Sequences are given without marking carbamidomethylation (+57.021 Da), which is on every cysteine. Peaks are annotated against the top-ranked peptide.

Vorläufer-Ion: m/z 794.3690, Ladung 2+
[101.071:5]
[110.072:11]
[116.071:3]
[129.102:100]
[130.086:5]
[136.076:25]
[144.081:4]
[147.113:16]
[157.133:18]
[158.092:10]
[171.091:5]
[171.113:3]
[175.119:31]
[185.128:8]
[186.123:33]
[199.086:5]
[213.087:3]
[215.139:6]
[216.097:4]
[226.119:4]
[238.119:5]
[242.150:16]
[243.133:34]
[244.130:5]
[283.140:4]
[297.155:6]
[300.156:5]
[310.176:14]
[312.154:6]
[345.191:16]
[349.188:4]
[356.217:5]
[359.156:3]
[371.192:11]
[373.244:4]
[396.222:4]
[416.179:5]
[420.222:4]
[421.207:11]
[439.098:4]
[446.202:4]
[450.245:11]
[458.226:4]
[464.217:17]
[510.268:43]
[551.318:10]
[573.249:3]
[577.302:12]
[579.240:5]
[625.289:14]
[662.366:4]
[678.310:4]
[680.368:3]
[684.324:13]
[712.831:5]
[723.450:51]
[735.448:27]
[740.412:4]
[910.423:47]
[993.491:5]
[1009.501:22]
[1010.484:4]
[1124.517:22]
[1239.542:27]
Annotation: {"y1+": 175.12, "y4+": 510.27, "y5+": 625.29, "y8+": 910.42, "y9+": 1009.50, "y10+": 1124.52, "y11+": 1239.54, "y12++": 684.32, "y13++": 712.83, "b3+": 349.19, "b4+": 464.22, "b5+": 579.24, "b6+": 678.31, "y1-NH3+": 158.09, "b4-H2O+": 446.20, "KDD internal": 359.16, "GKDD internal": 416.18, "KDDV internal": 458.23, "immonium Y": 136.08}
Ranked matches: {"YGKDDVDGIDTAYR": "near certain, 99%"}
Modified residues: none
Molecular formula: C68H102N18O26
Monoisotopic mass: 1586.7213 Da
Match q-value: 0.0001
Observed mass: 1586.723 Da
Stretches of unproven order: D7-I9, T11-Y13

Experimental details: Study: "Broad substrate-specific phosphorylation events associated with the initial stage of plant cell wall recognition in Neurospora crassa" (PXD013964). organism=Neurospora crassa. Recorded for this sample: strain: FGSC 2489; genotype: wild type; medium: Vogel's salts, pre-grown on 2% sucrose; treatment: glucomannodextrins; dose: 2 mM; time: 2 minute. enzyme=trypsin. Measurements were performed with Q Exactive as the instrument.